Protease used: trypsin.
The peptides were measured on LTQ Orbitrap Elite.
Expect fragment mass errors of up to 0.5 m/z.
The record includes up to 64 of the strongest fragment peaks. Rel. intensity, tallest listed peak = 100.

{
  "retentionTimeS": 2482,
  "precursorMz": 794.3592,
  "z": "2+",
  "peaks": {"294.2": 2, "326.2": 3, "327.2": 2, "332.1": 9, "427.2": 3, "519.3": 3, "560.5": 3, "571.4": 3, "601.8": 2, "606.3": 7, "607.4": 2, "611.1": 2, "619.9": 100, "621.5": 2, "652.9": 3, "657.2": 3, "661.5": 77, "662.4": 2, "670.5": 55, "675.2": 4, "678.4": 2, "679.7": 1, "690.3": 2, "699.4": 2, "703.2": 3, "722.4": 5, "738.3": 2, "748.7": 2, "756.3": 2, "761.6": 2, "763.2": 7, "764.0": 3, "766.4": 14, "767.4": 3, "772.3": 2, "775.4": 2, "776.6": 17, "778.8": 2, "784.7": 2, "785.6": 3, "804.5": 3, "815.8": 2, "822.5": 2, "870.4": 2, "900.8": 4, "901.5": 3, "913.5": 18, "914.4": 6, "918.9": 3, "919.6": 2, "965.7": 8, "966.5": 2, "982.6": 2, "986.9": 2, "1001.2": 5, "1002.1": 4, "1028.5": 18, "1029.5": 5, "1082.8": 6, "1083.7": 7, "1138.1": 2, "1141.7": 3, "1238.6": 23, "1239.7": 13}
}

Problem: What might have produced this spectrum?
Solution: FTTPLDFC[Carbamidomethyl]SSQER
Chance of being right: 0.99

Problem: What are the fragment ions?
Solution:
- 619.9: y10(2+)
- 661.5: y11-H2O(2+)
- 670.5: y11(2+)
- 1238.6: y10
- 1028.5: y8
- 913.5: y7
- 766.4: y6
- 1239.7: y10+i
- 332.1: b3-H2O
- 606.3: y5
- 914.4: y7+i
- 1029.5: y8+i
- 675.2: b6
- 767.4: y6+i
- 519.3: y4
- 1141.7: y9
- 804.5: b7-H2O
- 560.5: b5
- 571.4: y9(2+)
- 607.4: y5+i

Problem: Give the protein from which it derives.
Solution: TRUD domain-containing protein (Tb09.211.4000, Q38DA8), residues 117 to 129.

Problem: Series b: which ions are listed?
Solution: b5 and b6.

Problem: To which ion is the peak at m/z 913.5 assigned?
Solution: The ion y7 gives the peak at m/z 913.5; it corresponds to the last 7 residues (FCSSQER), charge 1+.